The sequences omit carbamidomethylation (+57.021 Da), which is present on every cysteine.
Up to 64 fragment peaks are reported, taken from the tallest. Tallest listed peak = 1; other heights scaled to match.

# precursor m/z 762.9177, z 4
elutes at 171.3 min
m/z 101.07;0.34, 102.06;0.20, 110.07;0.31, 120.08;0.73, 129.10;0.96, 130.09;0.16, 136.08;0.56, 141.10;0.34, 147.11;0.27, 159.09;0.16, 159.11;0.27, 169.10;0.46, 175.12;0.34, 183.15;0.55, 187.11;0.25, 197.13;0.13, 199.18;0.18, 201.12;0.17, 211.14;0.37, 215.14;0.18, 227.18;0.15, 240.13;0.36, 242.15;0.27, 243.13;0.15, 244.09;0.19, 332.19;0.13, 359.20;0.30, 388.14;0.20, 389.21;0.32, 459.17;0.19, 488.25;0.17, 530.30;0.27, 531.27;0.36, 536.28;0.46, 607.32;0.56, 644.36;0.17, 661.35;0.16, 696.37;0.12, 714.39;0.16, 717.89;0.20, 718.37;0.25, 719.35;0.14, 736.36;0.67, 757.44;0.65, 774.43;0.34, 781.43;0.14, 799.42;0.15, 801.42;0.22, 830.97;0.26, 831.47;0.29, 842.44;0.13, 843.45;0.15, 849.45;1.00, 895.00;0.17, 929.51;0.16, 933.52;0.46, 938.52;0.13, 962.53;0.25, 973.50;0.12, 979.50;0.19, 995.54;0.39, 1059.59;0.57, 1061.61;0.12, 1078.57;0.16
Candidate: VSGGGEKVQHVKDIILQSNPLLEAFGNAK (firm, 99%)
Chemical formula: C135H222N38O42
Mass error: +0.4 ppm
Share of listed intensity explained: 70%
Backbone bonds with an ion: 19 of 28
Protein match: Unconventional myosin-If (MYO1F, O00160)
Protein's organism: Homo sapiens
Measured neutral mass: 3047.642 Da
Residues the ladder does not order: V1-S2, G3-Q9, K12-D13, N27-A28
Explained peaks: 849.45 is y8, 129.10 is y1-H2O, 120.08 is imm(F), 736.36 is y7, 1059.59 is y10, 607.32 is y6, 183.15 is PL-CO internal, 169.10 is b2-H2O, 536.28 is y5, 995.54 is b19 2+, 211.14 is PL internal, 531.27 is b11-NH3 2+, 101.07 is imm(Q), 774.43 is b15 2+, 389.21 is y4, 110.07 is imm(H), 831.47 is b16 2+ 13C, 530.30 is y10 2+, 242.15 is LQ internal, 147.11 is y1, 159.11 is a2, 830.97 is b16 2+, 187.11 is b2, 962.53 is y9, 717.89 is b14 2+, 102.06 is imm(E), 244.09 is GGE internal, 979.50 is b10, 215.14 is LE-CO internal, 199.18 is II-CO internal, 895.00 is b17 2+, 201.12 is y2-NH3, 1078.57 is b11, 130.09 is y1-NH3, 929.51 is b18-H2O 2+, 661.35 is b13 2+, 243.13 is LE internal, 227.18 is II internal, 842.44 is b9, 332.19 is y3, 938.52 is b18 2+

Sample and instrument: Organism of origin: Homo sapiens. Sample details: material: peripheral blood mononuclear cells; treatment: inflammatory stimulation plus dexamethasone; extract: cytoplasmic proteins. Proteins were cut into peptides with trypsin. These are HCD spectra.